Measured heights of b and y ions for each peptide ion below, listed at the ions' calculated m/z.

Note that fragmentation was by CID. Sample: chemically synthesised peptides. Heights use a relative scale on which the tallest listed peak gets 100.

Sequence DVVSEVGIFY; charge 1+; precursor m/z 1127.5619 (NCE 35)
	314.171 = 1 "b3"
	329.150 = 1 "y2"
	401.203 = 1 "b4"
	442.234 = 1 "y3"
	499.255 = 1 "y4"
	530.246 = 2 "b5"
	598.324 = 7 "y5"
	629.314 = 13 "b6"
	686.336 = 25 "b7"
	727.366 = 2 "y6"
	799.420 = 100 "b8"
	814.398 = 6 "y7"
	913.467 = 3 "y8"
	946.488 = 98 "b9"
	1012.535 = 1 "y9"

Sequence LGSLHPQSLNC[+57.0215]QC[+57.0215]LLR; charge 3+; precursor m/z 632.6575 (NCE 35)
	201.147 = 3 "y3 2+"
	258.145 = 4 "b3"
	281.163 = 2 "y4 2+"
	288.203 = 13 "y2"
	303.174 = 1 "b6 2+"
	345.192 = 3 "y5 2+"
	367.203 = 3 "b7 2+"
	371.229 = 2 "b4"
	401.287 = 19 "y3"
	410.719 = 6 "b8 2+"
	425.207 = 28 "y6 2+"
	467.261 = 16 "b9 2+"
	482.229 = 28 "y7 2+"
	508.288 = 44 "b5"
	524.283 = 32 "b10 2+"
	538.771 = 9 "y8 2+"
	561.318 = 50 "y4"
	582.287 = 14 "y9 2+"
	604.298 = 61 "b11 2+"
	605.341 = 33 "b6"
	646.316 = 4 "y10 2+"
	668.327 = 16 "b12 2+"
	689.376 = 44 "y5"
	694.842 = 100 "y11 2+"
	733.399 = 16 "b7"
	748.343 = 15 "b13 2+"
	763.372 = 10 "y12 2+"
	804.885 = 11 "b14 2+"
	820.431 = 17 "b8"
	849.407 = 53 "y6"
	861.427 = 23 "b15 2+"
	863.430 = 38 "y14 2+"
	891.941 = 50 "y15 2+"
	933.515 = 21 "b9"
	963.450 = 42 "y7"
	1047.558 = 17 "b10"
	1076.534 = 2 "y8"
	1163.566 = 3 "y9"
	1207.589 = 2 "b11"
	1291.625 = 1 "y10"
	1335.647 = 1 "b12"
	1388.677 = 1 "y11"
	1495.678 = 1 "b13"

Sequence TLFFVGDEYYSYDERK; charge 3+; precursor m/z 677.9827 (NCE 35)
	215.139 = 3 "b2"
	274.145 = 1 "y4 2+"
	303.214 = 1 "y2"
	362.207 = 2 "b3"
	399.193 = 1 "y6 2+"
	432.257 = 1 "y3"
	509.276 = 1 "b4"
	547.283 = 1 "y4"
	562.256 = 1 "y8 2+"
	608.344 = 3 "b5"
	626.778 = 1 "y9 2+"
	665.366 = 1 "b6"
	710.347 = 1 "y5"
	712.802 = 16 "y11 2+"
	762.336 = 12 "y12 2+"
	780.393 = 1 "b7"
	797.379 = 1 "y6"
	835.870 = 22 "y13 2+"
	909.404 = 100 "y14 2+"
	909.435 = 100 "b8"
	960.442 = 1 "y7"
	1123.505 = 1 "y8"
	1424.596 = 1 "y11"

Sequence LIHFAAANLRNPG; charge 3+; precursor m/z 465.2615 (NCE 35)
	173.092 = 18 "y2"
	222.122 = 1 "y4 2+"
	227.175 = 2 "b2"
	256.155 = 1 "b4 2+"
	278.664 = 3 "y5 2+"
	287.135 = 22 "y3"
	291.674 = 1 "b5 2+"
	327.192 = 9 "b6 2+"
	335.685 = 23 "y6 2+"
	362.711 = 27 "b7 2+"
	364.234 = 7 "b3"
	371.204 = 13 "y7 2+"
	406.722 = 4 "y8 2+"
	419.732 = 18 "b8 2+"
	443.236 = 48 "y4"
	476.274 = 12 "b9 2+"
	511.303 = 2 "b4"
	554.325 = 12 "b10 2+"
	556.320 = 19 "y5"
	582.340 = 2 "b5"
	584.305 = 4 "y11 2+"
	611.346 = 100 "b11 2+"
	640.847 = 1 "y12 2+"
	653.377 = 17 "b6"
	670.363 = 12 "y6"
	724.414 = 16 "b7"
	741.400 = 7 "y7"
	812.437 = 1 "y8"
	838.457 = 10 "b8"
	883.474 = 1 "y9"
	951.541 = 1 "b9"
	1107.642 = 1 "b10"

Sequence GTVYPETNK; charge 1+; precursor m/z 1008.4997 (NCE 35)
	362.203 = 10 "y3"
	421.208 = 1 "b4"
	491.246 = 2 "y4"
	518.261 = 1 "b5"
	588.299 = 100 "y5"
	647.304 = 2 "b6"
	748.351 = 3 "b7"
	751.362 = 27 "y6"
	850.430 = 6 "y7"
	862.394 = 2 "b8"
	951.478 = 1 "y8"

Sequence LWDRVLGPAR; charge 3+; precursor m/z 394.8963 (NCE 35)
	172.108 = 5 "y3 2+"
	175.119 = 3 "y1"
	200.619 = 3 "y4 2+"
	246.156 = 3 "y2"
	257.161 = 4 "y5 2+"
	286.153 = 2 "b4 2+"
	300.171 = 31 "b2"
	306.695 = 1 "y6 2+"
	335.687 = 8 "b5 2+"
	343.209 = 14 "y3"
	384.746 = 5 "y7 2+"
	400.230 = 26 "y4"
	415.198 = 1 "b3"
	420.740 = 6 "b7 2+"
	442.259 = 100 "y8 2+"
	469.266 = 1 "b8 2+"
	504.785 = 4 "b9 2+"
	513.314 = 11 "y5"
	535.299 = 73 "y9 2+"
	571.299 = 3 "b4"
	612.383 = 1 "y6"
	670.367 = 9 "b5"
	783.451 = 3 "b6"
	840.473 = 1 "b7"

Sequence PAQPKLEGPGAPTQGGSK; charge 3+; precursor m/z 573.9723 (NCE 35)
	169.097 = 3 "b2"
	234.145 = 1 "y2"
	289.151 = 1 "y6 2+"
	291.166 = 1 "y3"
	297.156 = 37 "b3"
	318.197 = 1 "b6 2+"
	337.677 = 33 "y7 2+"
	348.188 = 5 "y4"
	373.196 = 3 "y8 2+"
	382.719 = 4 "b7 2+"
	394.208 = 3 "b4"
	401.706 = 1 "y9 2+"
	411.229 = 4 "b8 2+"
	450.233 = 27 "y10 2+"
	459.756 = 7 "b9 2+"
	476.246 = 3 "y5"
	478.743 = 14 "y11 2+"
	488.267 = 5 "b10 2+"
	522.303 = 3 "b5"
	523.785 = 56 "b11 2+"
	543.265 = 3 "y12 2+"
	577.294 = 1 "y6"
	599.807 = 2 "y13 2+"
	622.835 = 3 "b13 2+"
	635.388 = 3 "b6"
	663.854 = 4 "y14 2+"
	674.347 = 100 "y7"
	686.865 = 1 "b14 2+"
	712.381 = 61 "y15 2+"
	715.375 = 1 "b15 2+"
	743.886 = 1 "b16 2+"
	745.384 = 8 "y8"
	764.430 = 11 "b7"
	776.410 = 34 "y16 2+"
	787.402 = 3 "b17 2+"
	802.405 = 12 "y9"
	811.928 = 22 "y17 2+"
	821.452 = 13 "b8"
	899.458 = 5 "y10"
	918.504 = 1 "b9"
	956.480 = 7 "y11"
	975.526 = 1 "b10"
	1046.563 = 11 "b11"
	1085.522 = 1 "y12"
	1198.606 = 1 "y13"
	1244.663 = 1 "b13"
	1423.754 = 1 "y15"

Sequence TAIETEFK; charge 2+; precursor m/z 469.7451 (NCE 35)
	147.113 = 1 "y1"
	173.092 = 23 "b2"
	286.176 = 8 "b3"
	294.181 = 7 "y2"
	383.703 = 22 "y6 2+"
	415.219 = 4 "b4"
	419.221 = 1 "y7 2+"
	423.224 = 2 "y3"
	516.266 = 1 "b5"
	524.271 = 9 "y4"
	645.309 = 4 "b6"
	653.314 = 36 "y5"
	766.398 = 100 "y6"
	792.377 = 2 "b7"
	837.435 = 2 "y7"

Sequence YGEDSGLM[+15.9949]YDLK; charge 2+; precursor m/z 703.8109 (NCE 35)
	221.092 = 13 "b2"
	260.197 = 29 "y2"
	350.135 = 19 "b3"
	375.224 = 14 "y3"
	399.707 = 1 "y6 2+"
	428.218 = 1 "y7 2+"
	465.162 = 46 "b4"
	471.734 = 4 "y8 2+"
	529.247 = 2 "y9 2+"
	538.287 = 55 "y4"
	552.194 = 20 "b5"
	593.768 = 10 "y10 2+"
	609.215 = 5 "b6"
	622.279 = 12 "y11 2+"
	685.323 = 91 "y5"
	722.299 = 11 "b7"
	798.407 = 25 "y6"
	855.428 = 93 "y7"
	869.335 = 18 "b8"
	942.460 = 100 "y8"
	1032.398 = 10 "b9"
	1057.487 = 76 "y9"
	1147.425 = 57 "b10"
	1186.530 = 16 "y10"
	1243.551 = 23 "y11"
	1260.509 = 19 "b11"

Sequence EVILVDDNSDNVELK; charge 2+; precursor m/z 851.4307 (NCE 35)
	260.197 = 3 "y2"
	342.202 = 12 "b3"
	389.239 = 13 "y3"
	455.286 = 15 "b4"
	459.730 = 1 "y8 2+"
	488.308 = 5 "y4"
	517.243 = 1 "y9 2+"
	554.355 = 18 "b5"
	574.757 = 1 "y10 2+"
	602.351 = 6 "y5"
	624.291 = 3 "y11 2+"
	669.382 = 6 "b6"
	680.833 = 11 "y12 2+"
	717.378 = 6 "y6"
	737.375 = 29 "y13 2+"
	784.409 = 5 "b7"
	804.410 = 10 "y7"
	898.452 = 3 "b8"
	918.453 = 8 "y8"
	985.484 = 4 "b9"
	1033.480 = 18 "y9"
	1100.511 = 2 "b10"
	1148.507 = 100 "y10"
	1214.554 = 5 "b11"
	1247.575 = 42 "y11"
	1313.622 = 21 "b12"
	1360.659 = 23 "y12"
	1442.665 = 10 "b13"
	1473.743 = 1 "y13"
	1555.749 = 10 "b14"
	1572.812 = 1 "y14"